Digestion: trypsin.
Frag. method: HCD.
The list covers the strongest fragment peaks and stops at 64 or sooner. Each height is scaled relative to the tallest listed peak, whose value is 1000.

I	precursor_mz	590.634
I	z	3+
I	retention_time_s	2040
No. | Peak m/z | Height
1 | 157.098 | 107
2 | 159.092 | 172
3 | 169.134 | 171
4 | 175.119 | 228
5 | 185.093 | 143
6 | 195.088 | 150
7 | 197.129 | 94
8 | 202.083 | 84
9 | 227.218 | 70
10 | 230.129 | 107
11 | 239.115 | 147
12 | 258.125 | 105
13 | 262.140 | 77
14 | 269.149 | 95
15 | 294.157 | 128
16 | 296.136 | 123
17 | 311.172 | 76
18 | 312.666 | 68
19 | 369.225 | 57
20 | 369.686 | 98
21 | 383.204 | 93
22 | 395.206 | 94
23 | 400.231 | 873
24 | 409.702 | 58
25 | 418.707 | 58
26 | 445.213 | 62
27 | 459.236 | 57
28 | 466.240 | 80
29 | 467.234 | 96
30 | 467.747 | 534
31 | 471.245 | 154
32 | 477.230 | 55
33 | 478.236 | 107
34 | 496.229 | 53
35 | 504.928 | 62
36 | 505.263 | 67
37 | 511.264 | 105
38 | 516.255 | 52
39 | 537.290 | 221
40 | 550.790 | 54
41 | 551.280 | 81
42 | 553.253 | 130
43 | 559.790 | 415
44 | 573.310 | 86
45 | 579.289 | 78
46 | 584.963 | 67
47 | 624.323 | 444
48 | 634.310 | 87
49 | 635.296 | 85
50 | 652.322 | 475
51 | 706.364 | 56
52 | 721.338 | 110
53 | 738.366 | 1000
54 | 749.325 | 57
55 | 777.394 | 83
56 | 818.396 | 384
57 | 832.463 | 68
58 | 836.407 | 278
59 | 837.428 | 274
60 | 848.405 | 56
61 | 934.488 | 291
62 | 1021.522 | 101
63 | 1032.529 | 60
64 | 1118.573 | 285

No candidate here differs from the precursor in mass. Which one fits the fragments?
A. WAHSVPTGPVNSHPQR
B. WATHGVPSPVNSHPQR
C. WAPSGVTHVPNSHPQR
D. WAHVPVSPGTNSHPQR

The answer is B, WATHGVPSPVNSHPQR. Number of matched b and y ions: 16 for A, 24 for B, 14 for C and 12 for D.

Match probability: 98%
Annotated peaks:
738.366 → y6
400.231 → y3
467.747 → y8++
652.322 → b6
624.323 → y5
559.790 → y10++
818.396 → b8-H2O
934.488 → y8
1118.573 → y10
836.407 → b8
837.428 → y7
175.119 → y1
537.290 → y4
159.092 → Imm-W
169.134 → int VP-CO
471.245 → y13+++
195.088 → int HG
239.115 → int TH
185.093 → int PS
553.253 → b5
294.157 → int HGV
296.136 → int THG
721.338 → y6-NH3
230.129 → a2
157.098 → int GV
258.125 → b2
511.264 → y9++
1021.522 → y9
369.686 → y6++
467.234 → b9++
269.149 → y4++
395.206 → int THGV
197.129 → int VP
383.204 → y3-NH3
634.310 → b6-H2O
202.083 → int NS
551.280 → y10-NH3++
311.172 → int PVN
312.666 → y5++
505.263 → y14+++ 13C
584.963 → prec-NH3+++
504.928 → y14+++
1032.529 → b10
409.702 → b8-H2O++
418.707 → b8++
459.236 → y8-NH3++
706.364 → y13++
550.790 → y10-H2O++
496.229 → b4